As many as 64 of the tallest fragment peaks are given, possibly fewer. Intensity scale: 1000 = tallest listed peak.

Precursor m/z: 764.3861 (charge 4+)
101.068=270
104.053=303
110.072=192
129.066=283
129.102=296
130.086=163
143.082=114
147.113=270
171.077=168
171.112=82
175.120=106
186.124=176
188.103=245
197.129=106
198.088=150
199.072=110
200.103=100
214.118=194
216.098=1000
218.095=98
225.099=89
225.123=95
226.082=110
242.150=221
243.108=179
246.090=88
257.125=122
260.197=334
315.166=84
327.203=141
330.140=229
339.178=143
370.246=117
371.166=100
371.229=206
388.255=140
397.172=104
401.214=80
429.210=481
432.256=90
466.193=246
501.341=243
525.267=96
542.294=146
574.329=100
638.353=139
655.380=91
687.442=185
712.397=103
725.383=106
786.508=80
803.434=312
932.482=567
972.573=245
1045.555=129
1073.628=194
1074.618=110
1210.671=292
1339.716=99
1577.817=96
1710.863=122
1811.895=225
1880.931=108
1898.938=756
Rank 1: NTNVLLGAQNMSTDEQGAHTGEVSVLQLK (99%)
PTMs: none; Theoretical neutral mass: 3053.5088 Da; Precursor error: +2.1 ppm; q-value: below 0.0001; Residues the ladder does not order: N1-T2, A8-M11, D14-A18, G21-E22, S24-V25
Peak identities:
| m/z | ion |
|---|---|
| 147.113 | y1 +K |
| 260.197 | y2 +L |
| 388.255 | y3 +Q |
| 501.341 | y4 +L |
| 687.442 | y6 +SV |
| 786.508 | y7 +V |
| 972.573 | y9 +GE |
| 1073.628 | y10 +T |
| 1210.671 | y11 +H |
| 1710.863 | y16 |
| 1811.895 | y17 +T |
| 1898.938 | y18 +S |
| 216.098 | b2 +NT |
| 330.140 | b3 +N |
| 429.210 | b4 +V |
| 542.294 | b5 +L |
| 655.380 | b6 +L |
| 712.397 | b7 +G |
| 129.102 | y1-H2O |
| 130.086 | y1-NH3 |
| 370.246 | y3-H2O |
| 371.229 | y3-NH3 |
| 725.383 | y14-NH3(2+) |
| 1577.817 | y15-H2O |
| 1880.931 | y18-H2O |
| 198.088 | b2-H2O |
| 199.072 | b2-NH3 |
| 525.267 | b5-NH3 |
| 638.353 | b6-NH3 |
| 188.103 | a2 |
| 401.214 | a4 |
| 129.066 | int. GA |
| 171.112 | int. LG |
| 186.124 | int. NV-CO |
| 200.103 | int. AQ |
| 214.118 | int. NV |
| 218.095 | int. NM-CO |
| 242.150 | int. LQ |
| 243.108 | int. QN |
| 246.090 | int. NM |
| 257.125 | int. GAQ |
| 315.166 | int. TNV |
| 327.203 | int. NVL |
| 371.166 | int. GAQN |
| 104.053 | imm M |
| 110.072 | imm H |

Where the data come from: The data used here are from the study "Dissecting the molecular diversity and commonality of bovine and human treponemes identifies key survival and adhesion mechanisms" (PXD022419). Experimental condition: material: cell pellet. The proteins had been digested by trypsin. The mass spectrometer used for acquisition was Q Exactive.